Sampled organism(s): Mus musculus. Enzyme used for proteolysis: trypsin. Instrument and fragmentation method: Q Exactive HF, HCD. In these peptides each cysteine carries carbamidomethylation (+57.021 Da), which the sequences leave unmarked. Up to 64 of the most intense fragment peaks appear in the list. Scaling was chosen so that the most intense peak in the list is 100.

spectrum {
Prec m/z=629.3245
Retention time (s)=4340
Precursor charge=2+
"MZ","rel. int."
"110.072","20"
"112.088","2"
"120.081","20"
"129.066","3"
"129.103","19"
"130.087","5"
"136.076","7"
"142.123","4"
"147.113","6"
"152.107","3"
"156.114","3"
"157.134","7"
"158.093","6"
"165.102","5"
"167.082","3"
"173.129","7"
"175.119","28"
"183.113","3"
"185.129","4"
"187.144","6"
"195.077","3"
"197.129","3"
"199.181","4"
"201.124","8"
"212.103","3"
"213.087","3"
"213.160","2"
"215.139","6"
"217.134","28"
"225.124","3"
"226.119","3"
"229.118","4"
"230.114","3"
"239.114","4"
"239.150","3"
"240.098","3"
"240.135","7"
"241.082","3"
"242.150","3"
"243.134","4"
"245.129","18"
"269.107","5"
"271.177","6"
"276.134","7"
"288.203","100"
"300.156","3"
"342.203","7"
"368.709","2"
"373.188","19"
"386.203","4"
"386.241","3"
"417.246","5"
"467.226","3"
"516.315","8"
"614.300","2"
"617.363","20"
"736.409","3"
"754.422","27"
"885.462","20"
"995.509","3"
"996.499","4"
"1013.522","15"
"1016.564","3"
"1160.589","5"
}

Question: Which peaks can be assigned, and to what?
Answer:
m/z 175.119: y1
m/z 288.203: y2
m/z 417.246: y3
m/z 516.315: y4
m/z 617.363: y5
m/z 754.422: y6
m/z 885.462: y7
m/z 1013.522: y8
m/z 1160.589: y9
m/z 245.129: b2
m/z 373.188: b3
m/z 158.093: y1-NH3
m/z 271.177: y2-NH3
m/z 736.409: y6-H2O
m/z 368.709: y6-H2O++
m/z 995.509: y8-H2O
m/z 996.499: y8-NH3
m/z 217.134: a2
m/z 173.129: int TV-CO
m/z 183.113: int TV-H2O
m/z 201.124: int TV
m/z 215.139: int EL-CO
m/z 225.124: int EL-H2O
m/z 229.118: int VE
m/z 239.114: int HT
m/z 243.134: int EL
m/z 269.107: int MH
m/z 276.134: int FQ
m/z 342.203: int VEL
m/z 467.226: int HTVE
m/z 110.072: H immonium
m/z 112.088: R-NH3 immonium
m/z 120.081: F immonium

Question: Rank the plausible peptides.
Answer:
1. PFQMHTVELR - 99%

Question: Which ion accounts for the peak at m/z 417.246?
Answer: The ion observed at m/z 417.246 is y3. It represents the last 3 residues (ELR), charge 1+.

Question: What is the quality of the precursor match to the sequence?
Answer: Theoretical m/z 629.3241; mass error +0.7 ppm.